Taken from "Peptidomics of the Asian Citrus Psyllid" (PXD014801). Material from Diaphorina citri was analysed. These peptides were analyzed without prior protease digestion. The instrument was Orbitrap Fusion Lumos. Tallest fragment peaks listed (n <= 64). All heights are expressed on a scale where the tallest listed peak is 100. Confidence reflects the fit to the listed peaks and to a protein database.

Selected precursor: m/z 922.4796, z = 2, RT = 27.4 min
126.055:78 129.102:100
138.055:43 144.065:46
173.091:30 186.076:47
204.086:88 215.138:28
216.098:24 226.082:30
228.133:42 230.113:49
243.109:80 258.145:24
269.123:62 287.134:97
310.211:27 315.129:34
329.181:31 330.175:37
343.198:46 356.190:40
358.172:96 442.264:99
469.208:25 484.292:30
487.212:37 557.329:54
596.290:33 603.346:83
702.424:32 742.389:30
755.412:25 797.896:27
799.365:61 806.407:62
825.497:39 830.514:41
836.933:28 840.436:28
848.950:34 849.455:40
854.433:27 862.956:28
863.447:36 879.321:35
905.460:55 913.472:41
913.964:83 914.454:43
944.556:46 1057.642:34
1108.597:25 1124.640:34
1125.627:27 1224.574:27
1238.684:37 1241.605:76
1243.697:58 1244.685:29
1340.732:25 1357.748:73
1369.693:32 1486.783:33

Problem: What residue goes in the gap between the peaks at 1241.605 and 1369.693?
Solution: gap=128.088; residue=lysine (K); residue mass=128.095

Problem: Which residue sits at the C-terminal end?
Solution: Threonine (T)

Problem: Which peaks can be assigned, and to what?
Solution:
ion	m/z
y5	603.346
y6	702.424
y7	830.514
y8	944.556
y9	1057.642
y11	1243.697
y12	1357.748
y13	1486.783
b2	173.091
b3	287.134
b4	358.172
b5	487.212
b12	1241.605
b13	1369.693
b14^2	742.389
b15^2	806.407
b16^2	862.956
y2-H2O	215.138
y3-H2O	343.198
y12-NH3	1340.732
b3-H2O	269.123
b5-H2O	469.208
b12-NH3	1224.574
b15-NH3^2	797.896
b16-NH3^2	854.433
a4	330.175
parent-H2O^2	913.472
parent-NH3^2	913.964
internal TN	216.098
internal LN	228.133
internal NQ	243.109
internal NAE	315.129
internal NQL	356.190

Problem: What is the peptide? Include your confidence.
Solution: ATNAENGELNKVKNQLT
Confidence in the match: 99%
Other contenders: none

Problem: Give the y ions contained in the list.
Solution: y5, y6, y7, y8, y9, y11, y12 and y13.

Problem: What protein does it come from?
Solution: Aconitate hydratase, mitochondrial (LOC103510188, A0A3Q0IZI1), residues 627 to 643.

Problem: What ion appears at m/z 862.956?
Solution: m/z 862.956 is b16^2: the first 16 residues (ATNAENGELNKVKNQL), charge 2+.